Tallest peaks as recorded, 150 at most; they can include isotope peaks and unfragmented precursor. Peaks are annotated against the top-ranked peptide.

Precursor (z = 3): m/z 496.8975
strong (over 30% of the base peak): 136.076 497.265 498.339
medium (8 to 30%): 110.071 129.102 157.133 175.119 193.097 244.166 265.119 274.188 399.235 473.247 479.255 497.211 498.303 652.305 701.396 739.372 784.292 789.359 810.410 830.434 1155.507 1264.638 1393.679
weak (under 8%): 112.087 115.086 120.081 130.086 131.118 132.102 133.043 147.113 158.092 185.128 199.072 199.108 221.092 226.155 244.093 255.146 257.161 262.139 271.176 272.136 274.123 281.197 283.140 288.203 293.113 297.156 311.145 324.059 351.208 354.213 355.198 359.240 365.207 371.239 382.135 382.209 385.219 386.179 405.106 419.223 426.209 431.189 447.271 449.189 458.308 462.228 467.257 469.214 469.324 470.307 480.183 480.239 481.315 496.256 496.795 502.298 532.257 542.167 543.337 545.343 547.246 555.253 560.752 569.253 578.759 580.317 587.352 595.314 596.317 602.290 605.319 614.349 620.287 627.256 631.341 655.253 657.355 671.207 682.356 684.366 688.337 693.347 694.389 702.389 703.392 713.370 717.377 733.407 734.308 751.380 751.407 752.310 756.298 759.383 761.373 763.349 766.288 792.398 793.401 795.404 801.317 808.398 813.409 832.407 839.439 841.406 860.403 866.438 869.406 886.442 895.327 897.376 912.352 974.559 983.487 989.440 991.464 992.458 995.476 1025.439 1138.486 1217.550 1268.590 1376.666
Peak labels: 147.11 (y1), 244.17 (y2), 614.35 (y5), 751.41 (y6), 866.44 (y7), 995.48 (y8), 1155.51 (y9), 1268.59 (y10), 221.09 (b2), 129.10 (y1-18), 130.09 (y1-17), 226.16 (y2-18), 354.21 (y3-18), 355.20 (y3-17), 1138.49 (y9-17), 569.25 (y9-18(2+)), 193.10 (a2), 382.14 (int(EDH)), 405.11 (int(C[Carbamidomethyl]ED)), 542.17 (int(C[Carbamidomethyl]EDH)), 110.07 (immonium H), 133.04 (immonium C(cam)), 136.08 (immonium Y)
Call: GYIC[Carbamidomethyl]EDHELQPK
Match confidence: confident, 99%
Other candidates: nothing close
Modified residues: carbamidomethylation on C4 | Calculated monoisotopic mass: 1487.6715 Da | Precursor mass error: -0.5 ppm | Explained intensity: 21% | Backbone bonds with an ion: 8 of 11 | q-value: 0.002 | Precursor neutral mass: 1487.671 Da
Probably mixed in: YENEVALR/2 at m/z 497.25, with 175.12 (y1), 288.20 (y2), 293.11 (b2), 359.24 (y3), 458.31 (y4), 587.35 (y5), 701.40 (y6), 830.43 (y7)

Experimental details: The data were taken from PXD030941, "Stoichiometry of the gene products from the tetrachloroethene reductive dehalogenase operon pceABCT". Proteins were subjected to digestion with trypsin. The instrument in this experiment was Orbitrap Exploris 480.